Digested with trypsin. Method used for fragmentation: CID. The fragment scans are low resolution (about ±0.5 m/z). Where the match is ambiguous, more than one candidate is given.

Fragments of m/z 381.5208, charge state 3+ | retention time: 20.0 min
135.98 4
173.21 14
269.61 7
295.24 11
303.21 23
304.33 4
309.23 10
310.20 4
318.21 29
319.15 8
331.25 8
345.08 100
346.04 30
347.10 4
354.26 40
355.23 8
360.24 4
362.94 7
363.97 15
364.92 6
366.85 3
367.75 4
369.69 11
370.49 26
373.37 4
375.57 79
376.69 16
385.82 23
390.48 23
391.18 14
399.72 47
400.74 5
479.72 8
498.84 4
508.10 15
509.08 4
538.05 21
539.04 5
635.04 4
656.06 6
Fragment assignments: y3 = 345.08; y3²⁺ = 173.21; y4 = 508.10; y5²⁺ = 303.21; b5 = 538.05; b5²⁺ = 269.61; b6 = 635.04; b6²⁺ = 318.21; b7²⁺ = 399.72; b9²⁺ = 498.84; b6-H2O²⁺ = 309.23; b7-H2O²⁺ = 390.48; precursor-H2O³⁺ = 375.57; Y immonium = 135.98; y4+i = 509.08; b5+i = 539.04
Rank 1: IHDDGPYPTK
Estimated probability: 98%
PTMs: none
Formula: C51H75N13O17
Precursor mass error: +0.2 ppm
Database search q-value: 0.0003